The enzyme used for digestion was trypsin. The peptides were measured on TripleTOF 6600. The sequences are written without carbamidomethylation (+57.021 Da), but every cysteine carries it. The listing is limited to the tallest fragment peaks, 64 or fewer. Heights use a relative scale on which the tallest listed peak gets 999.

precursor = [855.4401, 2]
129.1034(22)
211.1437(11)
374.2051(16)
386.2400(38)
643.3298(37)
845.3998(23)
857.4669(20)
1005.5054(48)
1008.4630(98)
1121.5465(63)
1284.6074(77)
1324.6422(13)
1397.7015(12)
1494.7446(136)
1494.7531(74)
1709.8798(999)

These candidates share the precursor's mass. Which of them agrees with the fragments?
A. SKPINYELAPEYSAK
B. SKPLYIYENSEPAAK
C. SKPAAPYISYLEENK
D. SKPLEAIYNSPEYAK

B (SKPLYIYENSEPAAK).

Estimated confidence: 99%
Matched peaks: y1-H2O at 129.10; int PLY at 374.21; y4 at 386.24; y8 at 845.40; y9 at 1008.46; y10 at 1121.55; y11 at 1284.61; b11 at 1324.64; y12 at 1397.70; y13 at 1494.74; precursor at 1709.88